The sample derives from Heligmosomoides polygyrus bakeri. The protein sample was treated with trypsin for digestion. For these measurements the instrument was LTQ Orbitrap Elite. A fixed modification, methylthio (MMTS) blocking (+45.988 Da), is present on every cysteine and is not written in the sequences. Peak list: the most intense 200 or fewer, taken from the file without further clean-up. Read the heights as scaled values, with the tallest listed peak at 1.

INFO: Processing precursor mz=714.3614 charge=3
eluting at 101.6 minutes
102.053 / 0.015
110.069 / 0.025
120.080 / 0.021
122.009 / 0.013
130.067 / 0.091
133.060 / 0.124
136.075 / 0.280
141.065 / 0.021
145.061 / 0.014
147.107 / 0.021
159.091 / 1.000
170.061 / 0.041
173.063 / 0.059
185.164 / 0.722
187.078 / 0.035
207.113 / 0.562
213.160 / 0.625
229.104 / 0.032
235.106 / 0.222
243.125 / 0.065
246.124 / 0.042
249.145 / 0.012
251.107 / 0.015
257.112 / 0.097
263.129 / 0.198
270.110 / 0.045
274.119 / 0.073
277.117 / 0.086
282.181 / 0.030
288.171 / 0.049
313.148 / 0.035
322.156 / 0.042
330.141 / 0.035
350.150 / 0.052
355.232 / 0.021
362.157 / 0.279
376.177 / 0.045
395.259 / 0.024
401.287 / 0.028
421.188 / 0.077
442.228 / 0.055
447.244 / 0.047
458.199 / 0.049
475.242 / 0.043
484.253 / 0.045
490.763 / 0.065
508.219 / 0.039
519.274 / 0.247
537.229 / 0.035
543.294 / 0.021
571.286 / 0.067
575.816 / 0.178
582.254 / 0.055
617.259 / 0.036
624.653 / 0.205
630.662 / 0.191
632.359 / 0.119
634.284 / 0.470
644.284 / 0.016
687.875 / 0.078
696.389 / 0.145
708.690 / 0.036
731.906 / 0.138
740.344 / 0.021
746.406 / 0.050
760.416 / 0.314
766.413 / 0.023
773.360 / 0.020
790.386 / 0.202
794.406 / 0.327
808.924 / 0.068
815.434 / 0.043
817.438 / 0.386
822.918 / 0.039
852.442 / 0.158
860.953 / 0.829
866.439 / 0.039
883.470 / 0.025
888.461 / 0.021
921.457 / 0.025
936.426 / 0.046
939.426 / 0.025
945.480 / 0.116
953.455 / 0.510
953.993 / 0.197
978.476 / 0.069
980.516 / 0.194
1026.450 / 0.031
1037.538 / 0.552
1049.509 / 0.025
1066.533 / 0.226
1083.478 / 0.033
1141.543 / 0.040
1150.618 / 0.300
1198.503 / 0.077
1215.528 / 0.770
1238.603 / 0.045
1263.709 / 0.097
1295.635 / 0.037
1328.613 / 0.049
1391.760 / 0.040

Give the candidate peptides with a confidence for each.
- AYWSNGAQIIGPHDTEIIR | secure, 99%

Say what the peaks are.
m/z 110.07: immonium H
m/z 136.08: immonium Y
m/z 159.09: immonium W
m/z 207.11: a2
m/z 235.11: b2
m/z 246.12: int(WS-CO)
m/z 274.12: int(WS)
m/z 322.16: int(YW-CO)
m/z 330.14: int(SNGA)
m/z 350.15: int(YW)
m/z 355.23: int(QII)
m/z 401.29: y3
m/z 421.19: b3
m/z 490.76: y8++
m/z 508.22: b4
m/z 519.27: y9++
m/z 575.82: y10++
m/z 632.36: y11++
m/z 687.88: y12-NH3++
m/z 696.39: y12++
m/z 708.69: p-NH3+++
m/z 731.91: y13++
m/z 746.41: y6
m/z 760.42: y14++
m/z 808.92: y15-NH3++
m/z 817.44: y15++
m/z 852.44: y16-NH3++
m/z 860.95: y16++
m/z 866.44: y7-NH3
m/z 883.47: y7
m/z 945.48: y17-NH3++
m/z 953.99: y17++
m/z 980.52: y8
m/z 1037.54: y9
m/z 1150.62: y10
m/z 1263.71: y11
m/z 1391.76: y12